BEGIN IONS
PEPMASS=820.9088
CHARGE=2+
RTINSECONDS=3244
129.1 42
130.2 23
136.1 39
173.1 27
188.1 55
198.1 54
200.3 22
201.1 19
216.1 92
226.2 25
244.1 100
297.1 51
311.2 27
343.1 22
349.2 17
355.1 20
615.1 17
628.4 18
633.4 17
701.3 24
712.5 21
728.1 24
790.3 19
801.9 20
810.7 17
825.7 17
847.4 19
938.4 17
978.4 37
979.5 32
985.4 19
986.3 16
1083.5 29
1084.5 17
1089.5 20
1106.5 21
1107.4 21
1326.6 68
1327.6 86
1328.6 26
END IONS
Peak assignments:
  244.1 y2
  343.1 y3
  712.5 y6
  978.4 y8
  1106.5 y9
  1326.6 y11
  216.1 b2
  129.1 y1-H2O
  226.2 y2-H2O
  1089.5 y9-NH3
  198.1 b2-H2O
  297.1 b3-H2O
  355.1 b4-NH3
  188.1 a2
  136.1 immonium Y
Top candidate: NTVGYQCYLQQVPK (confidence 99%)
Modifications: none | Molecular formula: C73H113N19O22S | Mass error: +0.1 ppm | Share of listed intensity explained: 53% | Cleavages seen: 7 of 13 | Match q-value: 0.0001 | Order taken from the database: N1-T2, G4-Y5, C7-Y8, L9-Q11, P13-K14

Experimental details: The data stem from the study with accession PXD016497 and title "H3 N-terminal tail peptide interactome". Sample: Xenopus laevis. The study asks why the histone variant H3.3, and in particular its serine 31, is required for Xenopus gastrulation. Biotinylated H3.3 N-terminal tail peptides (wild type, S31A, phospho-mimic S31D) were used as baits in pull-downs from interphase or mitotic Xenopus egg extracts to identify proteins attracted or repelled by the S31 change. The peptides result from digestion with trypsin. Measured on Orbitrap Fusion (HCD). Fragments were measured at unit resolution, so match them within 0.5 m/z.